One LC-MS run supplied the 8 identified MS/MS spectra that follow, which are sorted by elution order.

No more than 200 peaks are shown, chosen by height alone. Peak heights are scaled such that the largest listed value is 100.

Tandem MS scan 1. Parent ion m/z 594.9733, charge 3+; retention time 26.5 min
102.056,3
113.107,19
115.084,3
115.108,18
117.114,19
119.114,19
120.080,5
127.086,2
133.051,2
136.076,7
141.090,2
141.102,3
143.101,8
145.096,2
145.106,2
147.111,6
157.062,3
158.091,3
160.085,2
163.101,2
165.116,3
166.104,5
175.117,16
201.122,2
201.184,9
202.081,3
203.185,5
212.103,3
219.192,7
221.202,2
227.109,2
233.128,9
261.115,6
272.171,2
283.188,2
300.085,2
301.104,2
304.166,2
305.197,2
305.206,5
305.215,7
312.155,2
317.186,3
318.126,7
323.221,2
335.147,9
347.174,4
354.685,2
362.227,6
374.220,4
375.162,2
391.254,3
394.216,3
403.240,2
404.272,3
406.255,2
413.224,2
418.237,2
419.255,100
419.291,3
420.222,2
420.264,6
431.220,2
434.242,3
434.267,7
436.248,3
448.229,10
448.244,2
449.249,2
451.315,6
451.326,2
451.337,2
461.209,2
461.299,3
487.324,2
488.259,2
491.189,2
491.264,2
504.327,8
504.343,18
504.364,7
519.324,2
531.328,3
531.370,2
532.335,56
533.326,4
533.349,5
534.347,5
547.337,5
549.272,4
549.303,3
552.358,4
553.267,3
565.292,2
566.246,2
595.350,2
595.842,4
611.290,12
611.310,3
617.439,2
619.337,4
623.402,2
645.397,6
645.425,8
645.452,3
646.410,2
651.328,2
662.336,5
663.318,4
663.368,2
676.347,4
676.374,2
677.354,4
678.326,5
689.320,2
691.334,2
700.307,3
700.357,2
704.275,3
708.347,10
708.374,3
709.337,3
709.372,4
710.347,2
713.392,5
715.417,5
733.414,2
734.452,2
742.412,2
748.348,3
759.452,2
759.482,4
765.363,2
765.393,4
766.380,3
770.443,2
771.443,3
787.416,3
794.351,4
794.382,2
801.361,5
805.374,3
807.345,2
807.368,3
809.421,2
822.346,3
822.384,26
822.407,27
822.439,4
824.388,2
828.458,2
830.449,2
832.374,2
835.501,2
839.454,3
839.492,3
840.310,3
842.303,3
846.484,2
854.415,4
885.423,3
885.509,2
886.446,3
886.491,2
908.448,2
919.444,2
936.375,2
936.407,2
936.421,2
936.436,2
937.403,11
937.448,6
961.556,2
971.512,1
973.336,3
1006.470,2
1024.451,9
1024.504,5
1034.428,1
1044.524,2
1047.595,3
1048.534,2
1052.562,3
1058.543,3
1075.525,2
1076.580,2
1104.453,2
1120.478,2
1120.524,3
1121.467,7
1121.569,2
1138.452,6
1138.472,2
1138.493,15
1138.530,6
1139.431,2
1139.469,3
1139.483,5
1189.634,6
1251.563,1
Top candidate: [iTRAQ8plex]-NIINSDGGPYIC[Carbamidomethyl]R
How sure: 99%
Calculated mass: 1781.9037 Da | Protein match: Neural cell adhesion molecule 2 (NCAM2, A0ABI7WEP8) | Organism: Felis catus
Annotated peaks:
m/z 113.11: reporter ion
m/z 115.11: reporter ion
m/z 117.11: reporter ion
m/z 119.11: reporter ion
m/z 136.08: imm Y
m/z 158.09: y1-NH3
m/z 175.12: y1
m/z 202.08: int(NS)
m/z 212.10: int(GGP)
m/z 318.13: y2-NH3
m/z 335.15: y2
m/z 375.16: int(GGPY)
m/z 391.25: a1
m/z 419.26: b1
m/z 448.23: y3
m/z 504.34: a2
m/z 532.34: b2
m/z 611.29: y4
m/z 645.43: b3
m/z 708.35: y5
m/z 748.35: y6-NH3
m/z 759.45: b4
m/z 765.36: y6
m/z 805.37: y7-NH3
m/z 822.38: y7
m/z 846.48: b5
m/z 937.40: y8
m/z 1024.45: y9
m/z 1058.54: b8-NH3
m/z 1120.48: y10-H2O
m/z 1121.47: y10-NH3
m/z 1138.49: y10
m/z 1251.56: y11

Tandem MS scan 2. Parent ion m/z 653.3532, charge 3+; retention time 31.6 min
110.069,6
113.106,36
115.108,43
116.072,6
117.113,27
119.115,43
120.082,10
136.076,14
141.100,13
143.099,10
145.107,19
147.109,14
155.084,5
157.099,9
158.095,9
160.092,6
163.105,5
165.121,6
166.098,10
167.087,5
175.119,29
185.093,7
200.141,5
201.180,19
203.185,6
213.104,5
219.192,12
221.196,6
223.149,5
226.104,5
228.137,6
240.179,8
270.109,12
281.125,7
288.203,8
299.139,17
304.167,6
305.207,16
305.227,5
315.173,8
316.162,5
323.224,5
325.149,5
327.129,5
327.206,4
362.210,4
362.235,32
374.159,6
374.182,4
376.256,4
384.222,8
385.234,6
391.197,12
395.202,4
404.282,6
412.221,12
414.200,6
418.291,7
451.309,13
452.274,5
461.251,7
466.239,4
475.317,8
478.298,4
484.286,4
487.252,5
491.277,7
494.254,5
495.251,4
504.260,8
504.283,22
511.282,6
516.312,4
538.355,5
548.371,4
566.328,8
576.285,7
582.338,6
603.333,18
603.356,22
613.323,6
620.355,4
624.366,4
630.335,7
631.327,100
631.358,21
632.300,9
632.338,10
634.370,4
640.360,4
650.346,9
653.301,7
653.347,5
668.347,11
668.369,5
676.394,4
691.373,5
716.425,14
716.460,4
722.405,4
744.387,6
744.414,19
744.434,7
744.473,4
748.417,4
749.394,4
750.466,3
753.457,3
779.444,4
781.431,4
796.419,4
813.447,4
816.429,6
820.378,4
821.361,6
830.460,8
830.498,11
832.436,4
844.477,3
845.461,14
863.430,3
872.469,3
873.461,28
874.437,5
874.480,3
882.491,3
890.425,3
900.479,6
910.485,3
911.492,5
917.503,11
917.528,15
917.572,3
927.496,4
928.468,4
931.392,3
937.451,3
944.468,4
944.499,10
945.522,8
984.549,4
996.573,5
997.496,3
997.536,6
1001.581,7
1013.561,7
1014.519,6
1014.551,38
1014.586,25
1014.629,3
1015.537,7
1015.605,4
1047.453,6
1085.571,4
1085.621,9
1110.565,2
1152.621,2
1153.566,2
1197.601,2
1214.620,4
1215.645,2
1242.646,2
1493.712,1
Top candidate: [iTRAQ8plex]-GPGDLEAPSNLVISER
How sure: 99%
Calculated mass: 1957.0423 Da | Protein match: Collagen type XII alpha 1 chain (COL12A1, A0ABI7XGY5) | Organism: Felis catus
Annotated peaks:
m/z 113.11: reporter ion
m/z 115.11: reporter ion
m/z 117.11: reporter ion
m/z 119.12: reporter ion
m/z 158.10: y1-NH3
m/z 175.12: y1
m/z 270.11: int(PGD)
m/z 304.17: y2
m/z 362.24: b1
m/z 374.16: y3-NH3
m/z 391.20: y3
m/z 412.22: int(PSNL)
m/z 487.25: y4-NH3
m/z 504.28: y4
m/z 516.31: b3
m/z 603.36: y5
m/z 613.32: b4-H2O
m/z 624.37: int(PSNLVI)
m/z 631.33: b4
m/z 716.43: y6
m/z 744.41: b5
m/z 813.45: y7-NH3
m/z 830.46: y7
m/z 845.46: a6
m/z 873.46: b6
m/z 900.48: y8-NH3
m/z 917.50: y8
m/z 944.50: b7
m/z 997.54: y9-NH3
m/z 1014.55: y9
m/z 1110.57: b9-H2O
m/z 1197.60: y11-NH3
m/z 1214.62: y11
m/z 1242.65: b10

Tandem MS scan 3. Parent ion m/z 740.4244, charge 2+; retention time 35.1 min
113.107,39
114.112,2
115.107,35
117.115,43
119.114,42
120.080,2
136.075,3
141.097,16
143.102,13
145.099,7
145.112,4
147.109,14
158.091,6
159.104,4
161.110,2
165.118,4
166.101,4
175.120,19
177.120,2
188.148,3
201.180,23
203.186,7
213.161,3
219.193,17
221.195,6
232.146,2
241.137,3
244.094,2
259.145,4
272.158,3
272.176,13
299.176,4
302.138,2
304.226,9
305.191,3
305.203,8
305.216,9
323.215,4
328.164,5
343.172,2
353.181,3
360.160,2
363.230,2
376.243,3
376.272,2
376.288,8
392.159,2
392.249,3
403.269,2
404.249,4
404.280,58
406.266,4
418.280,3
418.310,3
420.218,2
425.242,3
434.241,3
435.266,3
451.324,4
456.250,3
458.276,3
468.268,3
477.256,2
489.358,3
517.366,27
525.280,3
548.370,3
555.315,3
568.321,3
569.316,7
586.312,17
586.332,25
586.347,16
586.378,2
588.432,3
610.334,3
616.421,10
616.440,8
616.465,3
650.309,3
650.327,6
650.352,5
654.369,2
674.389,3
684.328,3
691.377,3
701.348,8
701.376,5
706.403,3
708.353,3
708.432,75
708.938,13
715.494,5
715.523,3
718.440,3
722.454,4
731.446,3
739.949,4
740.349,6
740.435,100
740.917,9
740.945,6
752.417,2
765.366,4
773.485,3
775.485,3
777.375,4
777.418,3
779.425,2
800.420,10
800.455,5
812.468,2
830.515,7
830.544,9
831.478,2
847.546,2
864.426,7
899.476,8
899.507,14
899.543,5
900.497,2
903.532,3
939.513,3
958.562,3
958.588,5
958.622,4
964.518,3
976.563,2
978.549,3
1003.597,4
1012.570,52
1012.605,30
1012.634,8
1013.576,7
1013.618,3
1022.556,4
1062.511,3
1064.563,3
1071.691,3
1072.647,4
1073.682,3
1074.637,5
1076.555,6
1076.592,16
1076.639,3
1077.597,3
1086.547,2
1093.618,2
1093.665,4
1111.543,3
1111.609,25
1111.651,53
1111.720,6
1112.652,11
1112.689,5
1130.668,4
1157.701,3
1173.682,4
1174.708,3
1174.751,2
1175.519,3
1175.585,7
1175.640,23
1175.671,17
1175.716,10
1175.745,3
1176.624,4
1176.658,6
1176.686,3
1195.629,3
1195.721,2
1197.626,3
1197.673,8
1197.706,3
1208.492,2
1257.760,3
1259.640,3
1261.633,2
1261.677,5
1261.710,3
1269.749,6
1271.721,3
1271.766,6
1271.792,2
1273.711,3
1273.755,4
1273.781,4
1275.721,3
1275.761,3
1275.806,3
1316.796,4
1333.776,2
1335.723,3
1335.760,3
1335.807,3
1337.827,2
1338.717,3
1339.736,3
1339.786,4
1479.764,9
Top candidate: [iTRAQ8plex]-VLVVDQLSM[Oxidation]R
How sure: 99%
Calculated mass: 1478.8434 Da | Protein match: Syntaxin binding protein 1 (STXBP1, A0ABI8ALC4) | Organism: Felis catus
Annotated peaks:
m/z 113.11: reporter ion
m/z 114.11: reporter ion
m/z 115.11: reporter ion
m/z 117.12: reporter ion
m/z 119.11: reporter ion
m/z 158.09: y1-NH3
m/z 175.12: y1
m/z 305.22: cleaved tag
m/z 376.29: a1
m/z 392.16: y3-NH3
m/z 404.28: b1
m/z 458.28: y4-CH4SO
m/z 517.37: b2
m/z 586.33: y5-CH4SO
m/z 588.43: a3
m/z 616.44: b3
m/z 650.33: y5
m/z 708.43: parent-CH4SO^2+
m/z 708.94: parent-CH4SO^2+ isotope
m/z 715.49: b4
m/z 740.44: parent^2+
m/z 765.37: y6
m/z 830.52: b5
m/z 864.43: y7
m/z 958.59: b6
m/z 1071.69: b7
m/z 1076.59: y9
m/z 1077.60: y9 isotope

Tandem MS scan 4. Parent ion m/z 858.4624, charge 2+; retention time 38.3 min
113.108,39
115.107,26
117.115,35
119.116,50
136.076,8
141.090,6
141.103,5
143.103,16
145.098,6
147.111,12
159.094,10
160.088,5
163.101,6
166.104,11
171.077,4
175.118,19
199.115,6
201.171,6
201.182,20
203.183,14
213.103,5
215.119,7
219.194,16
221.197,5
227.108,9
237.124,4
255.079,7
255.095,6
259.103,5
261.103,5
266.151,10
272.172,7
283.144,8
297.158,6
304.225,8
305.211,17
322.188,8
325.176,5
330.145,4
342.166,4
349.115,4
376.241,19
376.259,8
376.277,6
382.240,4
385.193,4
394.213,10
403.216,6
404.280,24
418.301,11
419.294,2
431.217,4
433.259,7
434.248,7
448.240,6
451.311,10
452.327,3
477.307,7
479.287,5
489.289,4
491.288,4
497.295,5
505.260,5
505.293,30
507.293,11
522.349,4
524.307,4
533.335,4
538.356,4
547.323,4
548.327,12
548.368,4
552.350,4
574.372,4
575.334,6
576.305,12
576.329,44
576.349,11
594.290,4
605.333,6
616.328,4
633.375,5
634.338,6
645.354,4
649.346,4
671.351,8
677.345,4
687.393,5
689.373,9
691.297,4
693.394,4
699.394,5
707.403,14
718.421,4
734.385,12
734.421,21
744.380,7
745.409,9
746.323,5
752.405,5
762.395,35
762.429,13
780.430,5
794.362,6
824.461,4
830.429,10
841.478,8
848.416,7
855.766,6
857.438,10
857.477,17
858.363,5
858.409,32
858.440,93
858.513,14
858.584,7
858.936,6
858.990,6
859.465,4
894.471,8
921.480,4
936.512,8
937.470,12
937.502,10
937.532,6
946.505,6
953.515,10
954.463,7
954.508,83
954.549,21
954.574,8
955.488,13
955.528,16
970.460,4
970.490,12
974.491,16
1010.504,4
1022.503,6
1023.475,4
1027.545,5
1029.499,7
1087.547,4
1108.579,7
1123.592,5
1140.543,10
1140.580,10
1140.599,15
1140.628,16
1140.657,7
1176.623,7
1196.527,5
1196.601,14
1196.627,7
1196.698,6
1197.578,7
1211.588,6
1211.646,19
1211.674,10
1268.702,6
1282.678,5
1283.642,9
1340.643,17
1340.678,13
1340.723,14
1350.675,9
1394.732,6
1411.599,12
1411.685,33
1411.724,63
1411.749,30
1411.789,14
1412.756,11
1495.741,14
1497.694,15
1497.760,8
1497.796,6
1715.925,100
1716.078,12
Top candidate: [iTRAQ8plex]-AEAWPPAQISWR
How sure: 99%
Calculated mass: 1714.9098 Da | Protein match: Ig-like domain-containing protein (ICAM5, A0ABI7Z9L0) | Organism: Felis catus
Annotated peaks:
m/z 113.11: reporter ion
m/z 115.11: reporter ion
m/z 117.12: reporter ion
m/z 119.12: reporter ion
m/z 159.09: imm W
m/z 175.12: y1
m/z 266.15: int(PPA)
m/z 297.16: int(PAQ)
m/z 305.21: cleaved tag
m/z 477.31: a2
m/z 505.29: b2
m/z 507.29: int(PPAQI)
m/z 548.33: a3
m/z 576.33: b3
m/z 671.35: y5-H2O
m/z 689.37: y5
m/z 762.40: b4
m/z 936.51: y8-H2O
m/z 937.50: y8-NH3
m/z 954.51: y8
m/z 1027.55: b7
m/z 1123.59: y9-NH3
m/z 1140.60: y9
m/z 1211.65: y10
m/z 1268.70: b9
m/z 1340.68: y11
m/z 1715.93: parent

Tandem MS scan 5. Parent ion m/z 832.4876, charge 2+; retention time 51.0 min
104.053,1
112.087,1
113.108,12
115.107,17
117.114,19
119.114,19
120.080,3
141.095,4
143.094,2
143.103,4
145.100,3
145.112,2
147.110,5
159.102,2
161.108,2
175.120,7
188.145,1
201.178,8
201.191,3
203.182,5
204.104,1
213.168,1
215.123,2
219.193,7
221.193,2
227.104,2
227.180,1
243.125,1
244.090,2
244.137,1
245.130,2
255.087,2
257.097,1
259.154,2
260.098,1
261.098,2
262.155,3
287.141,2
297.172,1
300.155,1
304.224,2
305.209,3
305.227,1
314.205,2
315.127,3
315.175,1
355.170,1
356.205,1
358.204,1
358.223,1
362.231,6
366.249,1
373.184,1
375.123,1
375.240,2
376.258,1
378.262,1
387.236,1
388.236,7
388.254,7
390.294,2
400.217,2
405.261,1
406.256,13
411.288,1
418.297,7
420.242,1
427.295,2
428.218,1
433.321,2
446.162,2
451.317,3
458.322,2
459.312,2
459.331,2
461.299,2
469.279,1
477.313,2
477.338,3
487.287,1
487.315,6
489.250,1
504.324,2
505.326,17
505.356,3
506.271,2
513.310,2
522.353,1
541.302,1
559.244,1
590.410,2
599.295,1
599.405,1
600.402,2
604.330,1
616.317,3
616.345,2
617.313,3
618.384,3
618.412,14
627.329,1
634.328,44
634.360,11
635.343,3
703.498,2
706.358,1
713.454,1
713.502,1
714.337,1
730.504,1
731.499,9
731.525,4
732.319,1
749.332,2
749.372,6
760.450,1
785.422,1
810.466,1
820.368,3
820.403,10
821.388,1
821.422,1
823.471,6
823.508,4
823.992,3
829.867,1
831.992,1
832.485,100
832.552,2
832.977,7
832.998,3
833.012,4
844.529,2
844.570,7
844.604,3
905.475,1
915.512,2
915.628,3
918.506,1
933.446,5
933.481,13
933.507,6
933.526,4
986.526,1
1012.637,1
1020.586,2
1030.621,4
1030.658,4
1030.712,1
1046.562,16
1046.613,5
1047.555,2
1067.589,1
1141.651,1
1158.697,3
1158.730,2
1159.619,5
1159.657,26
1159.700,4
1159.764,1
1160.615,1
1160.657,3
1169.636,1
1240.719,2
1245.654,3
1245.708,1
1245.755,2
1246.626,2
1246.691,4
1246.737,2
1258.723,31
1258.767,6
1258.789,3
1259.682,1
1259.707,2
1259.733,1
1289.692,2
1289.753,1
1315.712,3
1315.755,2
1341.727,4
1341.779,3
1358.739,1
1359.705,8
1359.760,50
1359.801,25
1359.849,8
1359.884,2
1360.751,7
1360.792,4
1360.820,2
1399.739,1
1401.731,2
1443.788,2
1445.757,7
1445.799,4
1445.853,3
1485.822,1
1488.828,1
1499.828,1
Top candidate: [iTRAQ8plex]-TVLLLADQMISR
How sure: 99%
Calculated mass: 1662.9645 Da
Annotated peaks:
m/z 104.05: imm M
m/z 112.09: imm R-NH3
m/z 113.11: reporter ion
m/z 115.11: reporter ion
m/z 117.11: reporter ion
m/z 119.11: reporter ion
m/z 175.12: y1
m/z 244.14: y2-H2O
m/z 245.13: y2-NH3
m/z 262.16: y2
m/z 300.16: int(LAD)
m/z 358.20: y3-NH3
m/z 375.24: y3
m/z 378.26: a1
m/z 406.26: b1
m/z 428.22: int(LADQ)
m/z 477.34: a2
m/z 487.32: b2-H2O
m/z 489.25: y4-NH3
m/z 505.33: b2
m/z 506.27: y4
m/z 590.41: a3
m/z 600.40: b3-H2O
m/z 616.32: y5-H2O
m/z 618.41: b3
m/z 634.33: y5
m/z 713.50: b4-H2O
m/z 731.50: b4
m/z 749.37: y6
m/z 820.40: y7
m/z 823.47: parent-H2O^2+
m/z 823.99: parent-NH3^2+
m/z 844.57: b5
m/z 915.63: b6
m/z 933.48: y8
m/z 1012.64: b7-H2O
m/z 1030.66: b7
m/z 1046.56: y9
m/z 1141.65: y10-H2O
m/z 1158.70: b8
m/z 1159.66: y10
m/z 1240.72: y11-H2O
m/z 1258.72: y11
m/z 1289.75: b9

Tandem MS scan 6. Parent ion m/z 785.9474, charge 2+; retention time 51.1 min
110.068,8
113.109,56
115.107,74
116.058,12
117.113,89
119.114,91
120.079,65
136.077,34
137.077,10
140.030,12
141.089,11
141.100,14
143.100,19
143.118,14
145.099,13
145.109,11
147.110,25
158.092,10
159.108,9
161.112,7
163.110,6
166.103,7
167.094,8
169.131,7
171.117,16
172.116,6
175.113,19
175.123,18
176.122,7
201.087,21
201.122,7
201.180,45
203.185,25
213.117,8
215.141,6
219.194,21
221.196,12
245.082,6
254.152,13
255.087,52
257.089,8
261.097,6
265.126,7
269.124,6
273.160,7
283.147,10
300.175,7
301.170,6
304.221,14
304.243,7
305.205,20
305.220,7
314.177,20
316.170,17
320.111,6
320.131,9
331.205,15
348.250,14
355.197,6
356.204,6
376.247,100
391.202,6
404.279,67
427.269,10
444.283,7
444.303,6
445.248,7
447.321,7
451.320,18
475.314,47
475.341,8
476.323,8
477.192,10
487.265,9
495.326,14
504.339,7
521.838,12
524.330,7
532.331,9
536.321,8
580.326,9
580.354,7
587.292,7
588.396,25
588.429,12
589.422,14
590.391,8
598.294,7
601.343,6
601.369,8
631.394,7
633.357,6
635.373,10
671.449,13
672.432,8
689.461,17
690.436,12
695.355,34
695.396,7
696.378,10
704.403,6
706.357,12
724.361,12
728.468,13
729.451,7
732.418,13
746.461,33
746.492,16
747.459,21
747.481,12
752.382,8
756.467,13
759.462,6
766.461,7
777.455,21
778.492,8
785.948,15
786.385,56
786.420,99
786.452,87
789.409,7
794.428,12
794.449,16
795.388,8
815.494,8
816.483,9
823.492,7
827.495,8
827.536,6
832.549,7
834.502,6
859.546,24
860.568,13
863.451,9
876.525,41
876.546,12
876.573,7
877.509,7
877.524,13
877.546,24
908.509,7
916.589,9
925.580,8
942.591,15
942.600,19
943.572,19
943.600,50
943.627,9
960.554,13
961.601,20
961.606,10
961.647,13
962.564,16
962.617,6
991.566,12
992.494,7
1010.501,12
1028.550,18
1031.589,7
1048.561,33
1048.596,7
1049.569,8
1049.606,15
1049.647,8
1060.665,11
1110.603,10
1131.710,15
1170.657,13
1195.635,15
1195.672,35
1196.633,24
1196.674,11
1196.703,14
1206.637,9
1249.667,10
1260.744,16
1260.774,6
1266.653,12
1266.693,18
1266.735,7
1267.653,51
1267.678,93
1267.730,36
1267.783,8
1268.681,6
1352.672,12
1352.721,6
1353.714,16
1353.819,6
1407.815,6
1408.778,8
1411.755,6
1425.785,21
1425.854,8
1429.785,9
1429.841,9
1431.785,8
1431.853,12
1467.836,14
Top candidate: [iTRAQ8plex]-AFGDVFSVIGVR
How sure: 99%
Calculated mass: 1569.8822 Da | Protein match: PRKCA-binding protein (PICK1, A0ABI8A6Y0) | Organism: Felis catus
Annotated peaks:
m/z 113.11: reporter ion
m/z 115.11: reporter ion
m/z 117.11: reporter ion
m/z 119.11: reporter ion
m/z 158.09: y1-NH3
m/z 314.18: y3-NH3
m/z 331.21: y3
m/z 348.25: a1
m/z 376.25: b1
m/z 427.27: y4-NH3
m/z 444.28: y4
m/z 487.27: y9-H2O^2+
m/z 495.33: a2
m/z 580.33: b3
m/z 695.36: b4
m/z 777.46: y7
m/z 794.43: b5
m/z 876.53: y8
m/z 991.57: y9
m/z 1010.50: b7-H2O
m/z 1048.56: y10
m/z 1049.57: y10 isotope
m/z 1195.64: y11

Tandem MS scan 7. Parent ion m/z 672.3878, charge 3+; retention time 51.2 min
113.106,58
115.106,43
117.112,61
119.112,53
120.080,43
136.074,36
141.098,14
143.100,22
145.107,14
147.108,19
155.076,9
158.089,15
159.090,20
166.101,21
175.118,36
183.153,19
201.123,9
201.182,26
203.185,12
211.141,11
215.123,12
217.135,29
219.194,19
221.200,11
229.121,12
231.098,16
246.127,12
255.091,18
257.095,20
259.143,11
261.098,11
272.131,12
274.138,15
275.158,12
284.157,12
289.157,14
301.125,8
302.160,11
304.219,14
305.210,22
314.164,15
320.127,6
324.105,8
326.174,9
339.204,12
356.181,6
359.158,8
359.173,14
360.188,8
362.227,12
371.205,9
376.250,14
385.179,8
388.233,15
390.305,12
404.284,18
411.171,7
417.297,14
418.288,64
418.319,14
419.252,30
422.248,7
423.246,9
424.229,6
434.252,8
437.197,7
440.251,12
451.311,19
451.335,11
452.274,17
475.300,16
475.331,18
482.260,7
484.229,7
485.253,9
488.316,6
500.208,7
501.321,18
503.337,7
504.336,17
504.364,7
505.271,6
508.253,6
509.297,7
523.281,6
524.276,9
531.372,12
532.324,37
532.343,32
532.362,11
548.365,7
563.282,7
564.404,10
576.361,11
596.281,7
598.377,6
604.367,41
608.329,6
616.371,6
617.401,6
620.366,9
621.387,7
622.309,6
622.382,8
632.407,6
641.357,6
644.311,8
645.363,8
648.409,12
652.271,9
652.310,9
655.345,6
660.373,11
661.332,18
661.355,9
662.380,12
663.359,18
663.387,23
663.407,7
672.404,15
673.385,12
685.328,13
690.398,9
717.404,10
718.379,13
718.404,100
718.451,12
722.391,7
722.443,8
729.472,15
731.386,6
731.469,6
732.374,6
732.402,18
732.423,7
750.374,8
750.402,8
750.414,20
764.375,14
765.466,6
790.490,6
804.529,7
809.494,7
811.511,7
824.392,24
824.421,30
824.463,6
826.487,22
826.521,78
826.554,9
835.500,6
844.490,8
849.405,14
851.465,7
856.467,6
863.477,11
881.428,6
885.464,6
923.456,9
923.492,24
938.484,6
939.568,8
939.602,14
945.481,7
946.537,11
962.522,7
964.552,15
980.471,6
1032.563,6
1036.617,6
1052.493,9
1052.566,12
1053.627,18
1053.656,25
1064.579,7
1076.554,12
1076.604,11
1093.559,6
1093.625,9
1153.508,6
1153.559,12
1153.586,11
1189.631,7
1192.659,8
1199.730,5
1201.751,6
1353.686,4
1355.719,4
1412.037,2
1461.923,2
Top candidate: [iTRAQ8plex]-IGENPFNLPLQTLVR
How sure: 99%
Calculated mass: 2014.1518 Da | Protein match: Tyrosine-protein kinase receptor TYRO3 (TYRO3, A0ABI7XXP9) | Organism: Felis catus
Annotated peaks:
m/z 113.11: reporter ion
m/z 115.11: reporter ion
m/z 117.11: reporter ion
m/z 119.11: reporter ion
m/z 175.12: y1
m/z 390.31: a1
m/z 488.32: y4
m/z 576.36: a3
m/z 598.38: y5-H2O
m/z 604.37: b3
m/z 616.37: y5
m/z 718.40: b4
m/z 729.47: y6
m/z 809.49: y7-NH3
m/z 826.52: y7
m/z 939.60: y8
m/z 945.48: b6-NH3
m/z 962.52: b6
m/z 1036.62: y9-NH3
m/z 1053.63: y9
m/z 1076.55: b7
m/z 1189.63: b8

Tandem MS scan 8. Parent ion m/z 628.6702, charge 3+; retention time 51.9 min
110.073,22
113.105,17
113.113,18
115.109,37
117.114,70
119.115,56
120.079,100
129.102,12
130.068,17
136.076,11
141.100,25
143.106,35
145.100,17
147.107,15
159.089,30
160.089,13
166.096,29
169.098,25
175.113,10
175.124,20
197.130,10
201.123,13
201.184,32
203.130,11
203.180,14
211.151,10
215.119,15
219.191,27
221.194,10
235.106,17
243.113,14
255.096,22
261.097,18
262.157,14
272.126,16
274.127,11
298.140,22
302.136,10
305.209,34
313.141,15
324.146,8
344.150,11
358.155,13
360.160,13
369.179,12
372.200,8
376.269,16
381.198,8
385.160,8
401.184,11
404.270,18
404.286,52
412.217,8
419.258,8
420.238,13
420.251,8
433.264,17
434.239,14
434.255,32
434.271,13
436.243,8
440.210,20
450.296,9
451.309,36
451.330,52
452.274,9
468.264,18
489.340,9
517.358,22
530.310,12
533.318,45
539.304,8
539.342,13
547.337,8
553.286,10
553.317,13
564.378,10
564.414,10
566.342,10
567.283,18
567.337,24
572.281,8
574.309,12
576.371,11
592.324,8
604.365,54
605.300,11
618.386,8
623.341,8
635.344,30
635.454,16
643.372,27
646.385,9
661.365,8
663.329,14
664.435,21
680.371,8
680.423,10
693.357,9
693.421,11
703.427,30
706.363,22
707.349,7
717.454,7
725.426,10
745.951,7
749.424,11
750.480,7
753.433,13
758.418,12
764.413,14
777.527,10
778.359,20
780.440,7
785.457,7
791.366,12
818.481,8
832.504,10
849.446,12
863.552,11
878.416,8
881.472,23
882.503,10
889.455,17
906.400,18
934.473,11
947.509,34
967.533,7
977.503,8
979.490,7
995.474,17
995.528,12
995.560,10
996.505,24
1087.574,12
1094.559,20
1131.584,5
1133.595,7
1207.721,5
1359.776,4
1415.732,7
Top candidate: [iTRAQ8plex]-VYWELMDLNQIR
How sure: 90%
Calculated mass: 1882.9918 Da | Protein match: T-cell immunomodulatory protein TIP C2 domain-containing protein (ITFG1, A0ABI7W6Y4) | Organism: Felis catus
Annotated peaks:
m/z 113.11: reporter ion
m/z 113.11: reporter ion
m/z 115.11: reporter ion
m/z 117.11: reporter ion
m/z 119.12: reporter ion
m/z 136.08: imm Y
m/z 175.12: y1
m/z 404.29: b1
m/z 530.31: y4
m/z 725.43: a3
m/z 753.43: b3
m/z 758.42: y6
m/z 889.46: y7
m/z 995.56: b5
m/z 1131.58: y9

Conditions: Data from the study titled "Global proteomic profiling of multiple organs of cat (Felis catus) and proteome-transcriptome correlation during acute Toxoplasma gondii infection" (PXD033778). Taxonomy: Felis catus. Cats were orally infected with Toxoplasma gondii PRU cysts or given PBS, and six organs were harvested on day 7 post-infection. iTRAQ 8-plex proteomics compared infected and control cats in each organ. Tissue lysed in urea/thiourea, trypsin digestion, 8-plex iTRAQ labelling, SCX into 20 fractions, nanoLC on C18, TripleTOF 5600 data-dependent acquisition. The sample: time: 7 days post-infection. The proteins had been digested by trypsin. Instrument: TripleTOF 5600.